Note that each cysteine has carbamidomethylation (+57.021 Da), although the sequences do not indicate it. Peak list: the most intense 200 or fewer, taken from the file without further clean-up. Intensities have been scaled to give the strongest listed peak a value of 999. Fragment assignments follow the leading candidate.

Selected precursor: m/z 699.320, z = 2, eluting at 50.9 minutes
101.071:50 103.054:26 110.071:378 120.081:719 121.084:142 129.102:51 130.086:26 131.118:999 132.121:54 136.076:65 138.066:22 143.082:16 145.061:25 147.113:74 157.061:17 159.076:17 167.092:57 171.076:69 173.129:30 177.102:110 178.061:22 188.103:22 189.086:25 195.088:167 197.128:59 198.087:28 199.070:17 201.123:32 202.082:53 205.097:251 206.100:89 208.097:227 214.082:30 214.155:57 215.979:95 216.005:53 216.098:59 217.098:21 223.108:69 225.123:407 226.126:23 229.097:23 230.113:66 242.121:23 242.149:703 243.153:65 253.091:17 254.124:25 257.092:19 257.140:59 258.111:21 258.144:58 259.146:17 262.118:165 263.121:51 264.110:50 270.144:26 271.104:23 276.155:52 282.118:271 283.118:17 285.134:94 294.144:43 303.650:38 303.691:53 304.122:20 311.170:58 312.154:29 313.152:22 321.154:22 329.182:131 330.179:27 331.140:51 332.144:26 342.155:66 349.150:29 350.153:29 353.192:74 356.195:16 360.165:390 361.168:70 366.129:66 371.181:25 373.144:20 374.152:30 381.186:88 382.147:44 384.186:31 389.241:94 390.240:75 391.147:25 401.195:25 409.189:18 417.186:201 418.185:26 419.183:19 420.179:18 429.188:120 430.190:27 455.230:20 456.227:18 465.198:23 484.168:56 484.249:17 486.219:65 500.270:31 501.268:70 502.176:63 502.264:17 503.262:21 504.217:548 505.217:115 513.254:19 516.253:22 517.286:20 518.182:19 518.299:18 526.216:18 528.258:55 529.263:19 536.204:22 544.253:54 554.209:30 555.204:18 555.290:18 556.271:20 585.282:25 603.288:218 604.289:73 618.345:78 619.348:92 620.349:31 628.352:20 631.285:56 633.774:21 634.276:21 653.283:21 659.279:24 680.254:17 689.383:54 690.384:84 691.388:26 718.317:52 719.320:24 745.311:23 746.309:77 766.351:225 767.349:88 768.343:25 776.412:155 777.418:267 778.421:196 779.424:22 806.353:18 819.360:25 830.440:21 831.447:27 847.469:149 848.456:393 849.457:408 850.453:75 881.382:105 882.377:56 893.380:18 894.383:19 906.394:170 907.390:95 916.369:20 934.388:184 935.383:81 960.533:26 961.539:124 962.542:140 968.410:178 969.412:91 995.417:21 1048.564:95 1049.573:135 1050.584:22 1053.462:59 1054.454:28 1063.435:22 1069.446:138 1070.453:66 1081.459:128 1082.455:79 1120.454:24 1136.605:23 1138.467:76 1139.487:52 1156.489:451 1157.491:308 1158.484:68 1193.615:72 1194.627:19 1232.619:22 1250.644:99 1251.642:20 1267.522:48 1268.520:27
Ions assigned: [(223.108, "y2"), (360.165, "y3"), (417.186, "y4"), (504.217, "y5"), (603.288, "y6"), (766.351, "y7"), (881.382, "y8"), (968.410, "y9"), (1069.446, "y10"), (1156.489, "y11"), (242.149, "b2"), (329.182, "b3"), (342.155, "y3-H2O"), (585.282, "y6-H2O"), (1138.467, "y11-H2O"), (1267.522, "y12-NH3"), (633.774, "y12-H2O++"), (225.123, "b2-NH3"), (311.170, "b3-H2O"), (312.154, "b3-NH3"), (653.283, "b12-NH3++"), (214.155, "a2"), (145.061, "int SG"), (167.092, "int GH-CO"), (171.076, "int ST-H2O"), (188.103, "int QS-CO"), (189.086, "int ST"), (195.088, "int GH"), (198.087, "int QS-H2O"), (216.098, "int QS"), (257.140, "int HF-CO"), (264.110, "int SGH-H2O"), (282.118, "int SGH"), (285.134, "int HF"), (366.129, "int SDY"), (381.186, "int VSGH"), (391.147, "int STSD"), (429.188, "int SGHF"), (465.198, "int SDYV"), (101.071, "Q immonium"), (110.071, "H immonium"), (120.081, "F immonium"), (136.076, "Y immonium"), (121.084, "F immonium isotope"), (226.126, "b2-NH3 isotope"), (243.153, "b2 isotope"), (361.168, "y3 isotope"), (418.185, "y4 isotope"), (430.190, "int SGHF isotope"), (505.217, "y5 isotope"), (604.289, "y6 isotope"), (634.276, "y12-H2O++ isotope"), (767.349, "y7 isotope"), (969.412, "y9 isotope"), (1070.453, "y10 isotope"), (1157.491, "y11 isotope"), (1268.520, "y12-NH3 isotope")]
Top hit: LQSTSDYVSGHFG
P(correct): 99%
Could also be: none found
Calculated monoisotopic mass: 1396.6259 Da; Bonds covered: 10 of 12; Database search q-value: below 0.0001; Source protein: Phosphate import ATP-binding protein PstB 2 (pstB2, Q8DU23); Location: 255-267; Taxon: Streptococcus mutans; Precursor neutral mass: 1396.625 Da; Order not shown by the fragments: L1-Q2, F12-G13
Probable second peptide in the scan: FGGSSLASATQLEK, 2+, precursor 698.36. Ions: y1 147.113, b2 205.097, b3 262.118, y2 276.155, b4 349.150, y3 389.241, y5 618.345, y6 689.383, y7 776.412, y9 960.533

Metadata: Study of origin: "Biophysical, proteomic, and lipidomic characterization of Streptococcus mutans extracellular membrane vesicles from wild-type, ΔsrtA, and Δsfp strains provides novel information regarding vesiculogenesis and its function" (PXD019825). Species sampled: Streptococcus mutans serotype C. Sample details: material: cytoplasmic membrane; medium: Terleckyj defined medium; genotype: wild type. The sample was digested using trypsin. The data come from Q Exactive HF.